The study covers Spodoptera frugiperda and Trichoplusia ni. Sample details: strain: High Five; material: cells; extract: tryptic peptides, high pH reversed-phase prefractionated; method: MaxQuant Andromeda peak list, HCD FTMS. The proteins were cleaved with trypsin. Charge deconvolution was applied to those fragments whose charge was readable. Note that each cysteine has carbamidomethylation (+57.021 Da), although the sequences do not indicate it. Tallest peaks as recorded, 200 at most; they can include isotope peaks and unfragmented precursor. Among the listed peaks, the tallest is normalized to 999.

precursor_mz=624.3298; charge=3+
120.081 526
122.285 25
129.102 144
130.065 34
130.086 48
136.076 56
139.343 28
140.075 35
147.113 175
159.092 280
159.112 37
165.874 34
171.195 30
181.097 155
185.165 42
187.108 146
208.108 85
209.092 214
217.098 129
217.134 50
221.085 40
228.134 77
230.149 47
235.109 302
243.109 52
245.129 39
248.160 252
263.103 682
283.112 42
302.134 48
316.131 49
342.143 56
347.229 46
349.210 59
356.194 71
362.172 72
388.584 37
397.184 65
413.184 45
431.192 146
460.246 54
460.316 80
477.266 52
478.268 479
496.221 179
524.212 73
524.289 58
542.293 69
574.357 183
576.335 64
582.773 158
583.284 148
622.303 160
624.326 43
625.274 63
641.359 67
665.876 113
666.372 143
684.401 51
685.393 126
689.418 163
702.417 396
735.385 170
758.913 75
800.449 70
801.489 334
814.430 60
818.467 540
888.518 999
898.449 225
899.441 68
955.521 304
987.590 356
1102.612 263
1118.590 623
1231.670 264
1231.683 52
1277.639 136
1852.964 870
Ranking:
1. QPEWVIYHELVQTTK | secure
Modifications: none | Calculated mass: 1869.9625 Da | Precursor mass error: +2.7 ppm | Explained intensity: 42% | Backbone bonds with an ion: 12 of 14 | Precursor neutral mass: 1869.968 Da
Assigned peaks: 129.102: y1-18 | 130.086: y1-17 | 136.076: Imm-Y | 147.113: y1 | 159.092: Imm-W | 208.108: b2-18 | 209.092: b2-17 | 230.149: y2-18 | 248.160: y2 | 349.210: y3 | 413.184: internal PEW | 460.246: y4-17 | 477.266: y4 | 478.268: y8^2+ | 524.212: b4-17 | 576.335: y5 | 582.773: b9-18^2+ | 622.303: b5-18 | 624.326: parent^3+ | 665.876: y11^2+ | 666.372: y11^2+ M+1 | 689.418: y6 | 735.385: b6-18 | 758.913: y12^2+ | 800.449: y7-18 | 814.430: y13-18^2+ | 818.467: y7 | 898.449: b7-18 | 899.441: b7-17 | 955.521: y8 | 1118.590: y9 | 1231.670: y10 | 1277.639: b10-18